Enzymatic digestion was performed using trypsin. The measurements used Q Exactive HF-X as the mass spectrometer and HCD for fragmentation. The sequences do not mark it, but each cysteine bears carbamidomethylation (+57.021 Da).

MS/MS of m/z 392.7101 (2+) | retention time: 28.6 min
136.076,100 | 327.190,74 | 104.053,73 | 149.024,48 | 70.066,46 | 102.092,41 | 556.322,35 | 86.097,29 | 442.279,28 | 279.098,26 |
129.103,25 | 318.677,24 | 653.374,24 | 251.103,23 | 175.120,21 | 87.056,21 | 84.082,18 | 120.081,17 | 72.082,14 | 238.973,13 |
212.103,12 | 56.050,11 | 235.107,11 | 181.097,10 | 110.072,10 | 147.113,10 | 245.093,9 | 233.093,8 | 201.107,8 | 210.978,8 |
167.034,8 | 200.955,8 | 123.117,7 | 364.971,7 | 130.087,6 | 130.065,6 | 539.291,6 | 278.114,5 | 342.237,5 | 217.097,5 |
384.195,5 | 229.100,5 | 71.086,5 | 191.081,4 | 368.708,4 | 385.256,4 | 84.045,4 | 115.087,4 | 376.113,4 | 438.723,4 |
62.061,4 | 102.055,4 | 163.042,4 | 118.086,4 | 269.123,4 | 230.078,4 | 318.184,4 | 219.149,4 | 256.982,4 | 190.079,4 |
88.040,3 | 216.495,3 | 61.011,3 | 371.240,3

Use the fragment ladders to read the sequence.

At charge 2+, a precursor m/z of 392.7101 gives a neutral mass of 783.406 Da.

Reading the y ions from the C-terminus, with water plus a proton (19.018) as the start:
y1 175.120: +156.102 = R
y3 385.256: +210.136 = a mass that would fit L/I + P
y4 442.279: +57.023 = G
y5 556.322: +114.043 = N
y6 653.374: +97.052 = P
The gap from the last y ion to the whole peptide (MH+) is 131.04, which corresponds to M

From these steps alone: MPNG{210.136}R.

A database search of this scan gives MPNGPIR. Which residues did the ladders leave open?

PI accounts for the 210.136 gap (calc. 210.137).
Peptide mass: 783.406 Da (calculated).

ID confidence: very high, 99%
Matched peaks:
y1 +R: 175.120
y3 +PI: 385.256
y4 +G: 442.279
y5 +N: 556.322
y6 +P: 653.374
y6^2+: 327.190
b2 +MP: 229.100
y5-NH3: 539.291
y6-NH3^2+: 318.677
a2: 201.107
p-NH3^2+: 384.195
int PNG: 269.123
immonium P: 70.066
immonium L/I: 86.097
immonium N: 87.056
immonium M: 104.053